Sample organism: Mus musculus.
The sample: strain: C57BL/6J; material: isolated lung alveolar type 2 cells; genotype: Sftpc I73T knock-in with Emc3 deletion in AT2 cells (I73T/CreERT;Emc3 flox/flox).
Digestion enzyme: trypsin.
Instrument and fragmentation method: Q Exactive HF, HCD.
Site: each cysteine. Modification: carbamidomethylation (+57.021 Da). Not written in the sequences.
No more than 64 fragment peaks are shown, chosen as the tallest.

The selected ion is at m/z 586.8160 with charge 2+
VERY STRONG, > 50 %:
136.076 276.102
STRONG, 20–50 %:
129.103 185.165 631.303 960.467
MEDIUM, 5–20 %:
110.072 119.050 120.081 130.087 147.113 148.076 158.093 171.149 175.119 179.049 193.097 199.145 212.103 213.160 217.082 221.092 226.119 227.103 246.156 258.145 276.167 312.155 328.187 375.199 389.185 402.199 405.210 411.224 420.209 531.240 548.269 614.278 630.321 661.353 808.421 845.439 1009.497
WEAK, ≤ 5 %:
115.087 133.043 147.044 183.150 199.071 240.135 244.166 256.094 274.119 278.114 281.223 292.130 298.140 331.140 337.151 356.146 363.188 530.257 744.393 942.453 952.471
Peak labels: 175.119 is y1 +R | 276.167 is y2 +T | 405.210 is y3 +E | 631.303 is y5 +PQ[+0.9840] | 744.393 is y6 +L | 845.439 is y7 +T | 960.467 is y8 +D | 213.160 is b2 +LV | 328.187 is b3 +D | 158.093 is y1-NH3 | 614.278 is y5-NH3 | 942.453 is y8-H2O | 411.224 is b4-H2O | 185.165 is a2 | 356.146 is internal PQ[+0.9840]E
Best candidate: LVDTLPQ[+0.9840]ETR - 0.95
Chemical formula: C50H85N13O19
Theoretical neutral mass: 1171.6085 Da
Error: +7.7 ppm
Intensity explained: 29%
Backbone bonds with an ion: 7 of 9
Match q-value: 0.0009
Source protein: Uteroglobin (Scgb1a1, Q06318)
Residues: 65-74
Organism: Mus musculus
Observed mass: 1171.617 Da
Order not fixed by the main ion series: L1-V2, P6-Q7